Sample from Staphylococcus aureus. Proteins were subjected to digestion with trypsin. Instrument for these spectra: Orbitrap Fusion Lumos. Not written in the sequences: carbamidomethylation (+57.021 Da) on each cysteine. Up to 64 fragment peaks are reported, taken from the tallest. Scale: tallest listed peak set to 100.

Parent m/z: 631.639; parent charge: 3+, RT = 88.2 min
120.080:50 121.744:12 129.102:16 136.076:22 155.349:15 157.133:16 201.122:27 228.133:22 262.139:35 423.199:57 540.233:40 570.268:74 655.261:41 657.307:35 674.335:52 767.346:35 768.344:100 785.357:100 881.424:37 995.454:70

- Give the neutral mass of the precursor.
  Neutral mass: 1891.895 Da; formula: (m/z − 1.00728) × 3.

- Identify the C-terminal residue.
  Lysine, K.

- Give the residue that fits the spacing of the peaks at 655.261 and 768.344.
  Delta = 113.083; match: leucine or isoleucine (L/I) (residue mass 113.084).

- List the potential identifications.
  HAVDFSQINILDYDDK (confidence 99%)

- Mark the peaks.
  120.080 [imm. F] | 129.102 [y1-H2O] | 136.076 [imm. Y] | 228.133 [int IN] | 262.139 [y2] | 423.199 [b4] | 540.233 [y4] | 570.268 [b5] | 655.261 [y5] | 657.307 [b6] | 767.346 [b7-H2O] | 768.344 [y6] | 785.357 [b7] | 881.424 [y7] | 995.454 [y8]

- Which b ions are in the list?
  b4, b5, b6 and b7.

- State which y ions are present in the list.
  y2, y4, y5, y6, y7 and y8.

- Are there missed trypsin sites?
  None were missed.

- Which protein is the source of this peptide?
  Glucosamine-6-phosphate deaminase (CV021_04655, A0A0D1IYN8), residues 56 to 71; the same sequence is also encoded elsewhere (other genes: 3).